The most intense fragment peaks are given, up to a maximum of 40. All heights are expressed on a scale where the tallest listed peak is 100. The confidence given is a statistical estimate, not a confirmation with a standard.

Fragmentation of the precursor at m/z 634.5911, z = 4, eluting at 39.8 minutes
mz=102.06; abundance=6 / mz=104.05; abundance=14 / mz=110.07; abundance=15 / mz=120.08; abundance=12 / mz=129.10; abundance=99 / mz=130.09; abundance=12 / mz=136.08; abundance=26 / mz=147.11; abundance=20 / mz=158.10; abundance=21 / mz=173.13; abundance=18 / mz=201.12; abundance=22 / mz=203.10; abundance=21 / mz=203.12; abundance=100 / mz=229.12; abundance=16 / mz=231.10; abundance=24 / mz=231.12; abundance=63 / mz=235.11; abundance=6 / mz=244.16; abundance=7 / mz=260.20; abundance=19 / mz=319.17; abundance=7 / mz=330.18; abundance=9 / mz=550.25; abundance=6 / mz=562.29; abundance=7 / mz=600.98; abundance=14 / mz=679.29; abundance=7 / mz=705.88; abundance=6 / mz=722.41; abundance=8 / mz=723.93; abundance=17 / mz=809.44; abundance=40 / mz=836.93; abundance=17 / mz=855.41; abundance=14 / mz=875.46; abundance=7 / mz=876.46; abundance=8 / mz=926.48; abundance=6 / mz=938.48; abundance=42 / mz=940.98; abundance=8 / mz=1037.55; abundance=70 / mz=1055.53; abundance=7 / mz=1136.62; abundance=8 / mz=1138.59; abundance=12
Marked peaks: 147.11: y1 +K, 260.20: y2 +L, 855.41: y7, 1055.53: y9 +SI, 1138.59: b20^2, 129.10: y1-H2O, 130.09: y1-NH3, 102.06: imm. E, 110.07: imm. H, 136.08: imm. Y
Call: KYASSANLHLPK[+57.0215]LSISETYDLK
Confidence in the match: 15%
Other candidates: KYASSANLH[+57.0215]LPKLSISETYDLK 15%; another sequence or form 70%
Same sequence; the site is what is uncertain.
Measured neutral mass: 2534.335 Da

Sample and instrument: The study covers Homo sapiens and Mycobacterium tuberculosis H37Rv. Experimental condition: material: exhaled breath condensate; extract: total protein, trypsin digest. The sample was digested using trypsin. Measurements were performed with Q Exactive HF-X as the instrument.